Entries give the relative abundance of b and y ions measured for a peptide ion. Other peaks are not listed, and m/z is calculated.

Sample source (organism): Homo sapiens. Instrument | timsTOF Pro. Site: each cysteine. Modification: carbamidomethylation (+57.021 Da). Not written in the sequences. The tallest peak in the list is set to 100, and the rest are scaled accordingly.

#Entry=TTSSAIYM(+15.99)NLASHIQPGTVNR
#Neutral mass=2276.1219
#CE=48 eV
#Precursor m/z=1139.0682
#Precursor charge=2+
#Ion m/z	INTENSITY	Ion
289.162	61	y2
388.230	100	y3
448.204	74	b5
546.299	54	y5
561.288	26	b6
643.352	64	y6
724.351	26	b7
771.411	47	y7
871.387	59	b8
884.495	39	y8
1021.554	39	y9
1098.514	27	b10
1108.586	53	y10
1169.551	24	b11
1256.583	25	b12
1506.726	38	b14
1553.785	30	y14
1634.784	38	b15

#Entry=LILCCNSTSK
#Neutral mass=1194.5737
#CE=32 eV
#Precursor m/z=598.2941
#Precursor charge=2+
#Ion m/z	INTENSITY	Ion
227.175	72	b2
335.193	29	y3
340.259	50	b3
422.225	29	y4
536.267	36	y5
660.321	23	b5
696.298	54	y6
774.364	27	b6
856.329	47	y7
969.413	100	y8
1049.475	6	b9
1082.497	13	y9

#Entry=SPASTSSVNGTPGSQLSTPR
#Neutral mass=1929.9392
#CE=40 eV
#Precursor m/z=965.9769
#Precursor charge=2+
#Ion m/z	INTENSITY	Ion
272.172	39	y2
343.161	100	b4
373.219	49	y3
444.209	26	b5
460.251	46	y4
531.241	66	b6
573.336	47	y5
618.273	63	b7
701.394	27	y6
717.341	25	b8
788.426	73	y7
831.384	22	b9
845.448	58	y8
888.406	26	b10
942.500	63	y9
989.453	49	b11
1043.548	47	y10
1100.569	10	y11
1214.612	31	y12
1230.560	24	b14
1487.745	39	y15

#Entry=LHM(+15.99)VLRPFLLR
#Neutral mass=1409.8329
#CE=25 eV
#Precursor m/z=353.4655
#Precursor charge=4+
#Ion m/z	INTENSITY	Ion
251.150	35	b2
288.203	94	y2
323.208	35	y5^2
383.723	39	b6^2
398.186	33	b3
401.258	15	y6^2
401.287	53	y3
432.250	5	b7^2
457.800	63	y7^2
497.254	47	b4
507.335	19	y8^2
548.355	74	y4
562.326	25	b9^2
580.852	12	y9^2
645.408	100	y5

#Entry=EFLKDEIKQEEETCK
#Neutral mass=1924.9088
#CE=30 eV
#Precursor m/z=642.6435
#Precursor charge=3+
#Ion m/z	INTENSITY	Ion
277.118	100	b2
307.143	52	y2
408.191	45	y3
526.240	25	y8^2
537.234	54	y4
566.306	43	b9^2
647.303	68	y10^2
666.276	36	y5
762.367	57	b6
768.864	36	y12^2
795.319	67	y6
825.406	47	y13^2
875.451	16	b7
923.378	55	y7
1051.472	32	y8

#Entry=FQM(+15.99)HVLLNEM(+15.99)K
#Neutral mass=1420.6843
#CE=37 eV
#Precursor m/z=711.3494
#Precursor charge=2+
#Ion m/z	INTENSITY	Ion
276.134	19	b2
294.148	38	y2
423.170	33	b3
423.191	46	y3
537.234	58	y4
560.229	45	b4
650.318	49	y5
659.297	45	b5
763.402	100	y6
772.381	66	b6
862.470	62	y7
885.465	30	b7
999.508	57	b8
999.529	39	y8
1128.551	57	b9
1146.565	36	y9

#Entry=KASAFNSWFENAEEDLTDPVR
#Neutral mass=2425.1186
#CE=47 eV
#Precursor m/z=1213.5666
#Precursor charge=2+
#Ion m/z	INTENSITY	Ion
358.208	39	b4
371.240	100	y3
505.277	29	b5
587.315	49	y5
700.399	42	y6
706.352	33	b7
815.426	27	y7
892.431	48	b8
944.468	42	y8
1039.500	23	b9
1258.591	40	y11
1282.585	32	b11

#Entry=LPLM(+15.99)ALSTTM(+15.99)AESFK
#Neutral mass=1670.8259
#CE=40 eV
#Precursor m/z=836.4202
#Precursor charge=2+
#Ion m/z	INTENSITY	Ion
294.181	49	y2
324.228	39	b3
381.213	11	y3
471.264	84	b4
510.256	65	y4
542.301	46	b5
655.385	100	b6
728.328	62	y6
930.424	56	y8
1017.456	12	y9
1130.540	55	y10
1201.577	40	y11
1348.612	10	y12

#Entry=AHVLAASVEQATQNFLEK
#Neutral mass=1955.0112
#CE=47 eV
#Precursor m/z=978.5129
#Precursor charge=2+
#Ion m/z	INTENSITY	Ion
209.103	44	b2
276.155	25	y2
308.172	79	b3
389.239	28	y3
421.256	67	b4
492.293	100	b5
536.308	22	y4
563.330	91	b6
650.351	32	y5
650.362	22	b7
749.430	21	b8
778.409	39	y6
878.473	13	b9
879.457	29	y7
950.494	14	y8
1006.532	23	b10
1077.569	15	b11
1078.553	21	y9
1178.616	4	b12
1207.595	39	y10
1306.675	4	b13
1393.696	17	y12
1464.733	12	y13
1535.770	16	y14
1648.854	6	y15